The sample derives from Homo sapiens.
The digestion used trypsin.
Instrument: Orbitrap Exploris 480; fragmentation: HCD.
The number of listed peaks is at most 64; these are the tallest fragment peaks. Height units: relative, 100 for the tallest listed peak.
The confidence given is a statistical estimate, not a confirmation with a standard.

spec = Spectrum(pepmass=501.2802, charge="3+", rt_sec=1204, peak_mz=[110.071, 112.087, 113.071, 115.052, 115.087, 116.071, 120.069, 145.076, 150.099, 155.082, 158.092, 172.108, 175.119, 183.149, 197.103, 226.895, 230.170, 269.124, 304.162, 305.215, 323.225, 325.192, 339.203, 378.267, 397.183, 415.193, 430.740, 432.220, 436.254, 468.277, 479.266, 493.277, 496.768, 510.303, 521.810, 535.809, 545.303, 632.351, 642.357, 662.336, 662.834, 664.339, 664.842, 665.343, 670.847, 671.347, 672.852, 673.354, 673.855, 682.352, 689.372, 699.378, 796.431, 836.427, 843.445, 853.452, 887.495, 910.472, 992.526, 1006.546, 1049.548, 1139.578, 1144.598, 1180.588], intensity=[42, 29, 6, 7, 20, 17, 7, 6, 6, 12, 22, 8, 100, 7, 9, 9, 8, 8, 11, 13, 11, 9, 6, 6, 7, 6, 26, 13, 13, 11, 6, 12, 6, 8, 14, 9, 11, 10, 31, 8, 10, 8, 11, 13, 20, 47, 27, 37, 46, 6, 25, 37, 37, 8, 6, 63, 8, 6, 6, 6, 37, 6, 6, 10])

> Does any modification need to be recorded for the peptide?
Modified: yes (a TMTpro tag on the N-terminus).

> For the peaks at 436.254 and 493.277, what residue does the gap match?
It works out to 57.023, which fits glycine (G) (residue mass 57.021).

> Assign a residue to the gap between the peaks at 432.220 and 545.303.
The residue mass of leucine or isoleucine (L/I) is 113.084, which matches the gap of 113.083.

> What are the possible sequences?
(+304.21)-MGRGPGPLQER
Assignment confidence: 99%

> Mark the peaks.
y1 +R (175.12), y2 +E (304.16), y3 +Q (432.22), y4 +L (545.30), y5 +P (642.36), y6 +G (699.38), y7 +P (796.43), y8 +G (853.45), b1 +(+304.21)-M (436.25), b2 +G (493.28), b3²⁺ +R (325.19), b6²⁺ +GPG (430.74), b7²⁺ +P (479.27), b8²⁺ +L (535.81), y1-NH3 (158.09), y3-NH3 (415.19), y6-NH3 (682.35), y8-NH3 (836.43), y9-NH3 (992.53), y9-NH3²⁺ (496.77), y10-NH3 (1049.55), b3-NH3 (632.35), b4-NH3 (689.37), b6-NH3 (843.45), internal-GP (155.08), internal-PLQ (339.20), R-NH3 immonium (112.09), intact tag (305.22)

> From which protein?
Matrin-3 (MATR3, P43243), residues 253 to 263.

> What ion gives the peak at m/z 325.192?
At m/z 325.192 the ion is b3²⁺, which denotes the first 3 residues (MGR), charge 2+.

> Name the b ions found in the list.
b1, b2, b3, b6, b7 and b8.